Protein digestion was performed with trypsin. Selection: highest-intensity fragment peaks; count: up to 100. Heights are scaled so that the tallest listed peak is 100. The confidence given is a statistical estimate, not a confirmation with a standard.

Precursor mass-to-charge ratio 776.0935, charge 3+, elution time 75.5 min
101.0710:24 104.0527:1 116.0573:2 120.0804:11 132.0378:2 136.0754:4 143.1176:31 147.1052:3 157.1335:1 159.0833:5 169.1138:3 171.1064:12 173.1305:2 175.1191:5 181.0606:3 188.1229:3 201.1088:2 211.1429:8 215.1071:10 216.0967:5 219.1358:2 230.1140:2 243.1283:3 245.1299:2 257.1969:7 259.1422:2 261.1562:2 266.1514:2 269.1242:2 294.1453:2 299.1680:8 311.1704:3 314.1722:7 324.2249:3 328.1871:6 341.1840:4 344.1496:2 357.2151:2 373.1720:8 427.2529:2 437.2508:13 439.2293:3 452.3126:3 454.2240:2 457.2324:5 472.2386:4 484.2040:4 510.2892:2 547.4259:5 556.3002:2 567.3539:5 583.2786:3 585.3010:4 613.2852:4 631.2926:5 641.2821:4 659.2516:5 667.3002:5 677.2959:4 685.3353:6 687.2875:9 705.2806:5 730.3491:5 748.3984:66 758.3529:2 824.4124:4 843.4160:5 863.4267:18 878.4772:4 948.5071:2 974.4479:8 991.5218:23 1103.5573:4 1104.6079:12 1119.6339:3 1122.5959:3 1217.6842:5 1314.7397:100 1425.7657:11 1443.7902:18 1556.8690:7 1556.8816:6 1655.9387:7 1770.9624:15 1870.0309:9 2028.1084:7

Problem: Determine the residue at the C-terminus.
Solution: Arginine, symbol R.

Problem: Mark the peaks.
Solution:
y1: 175.1191
y3: 437.2508
y6: 748.3984
y7: 863.4267
y8: 991.5218
y9: 1104.6079
y10: 1217.6842
y11: 1314.7397
y12: 1443.7902
y13: 1556.8690
y14: 1655.9387
y15: 1770.9624
y16: 1870.0309
y18: 2028.1084
b3: 299.1680
y12-H2O: 1425.7657
b5-H2O: 439.2293
a2: 143.1176
internal PL: 211.1429
internal QS: 216.0967
internal VDV: 314.1722
internal DVL: 328.1871
internal KDP: 341.1840
internal LKD: 357.2151
internal SAVD: 373.1720
internal VDVL: 427.2529
internal DVLE: 457.2324
internal PLLKD: 567.3539
imm Q: 101.0710
imm Y: 136.0754

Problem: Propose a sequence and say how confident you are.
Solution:
- GLQSAVDVLEPLLKDPVDYVR, probability 0.99

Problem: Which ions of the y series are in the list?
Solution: y1, y3, y6, y7, y8, y9, y10, y11, y12, y13, y14, y15, y16 and y18.

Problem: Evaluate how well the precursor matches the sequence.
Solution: Calculated m/z: 776.0933; error: +0.3 ppm.

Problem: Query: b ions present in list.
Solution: b3.

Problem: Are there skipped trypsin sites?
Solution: The number of missed sites is 1: after K14.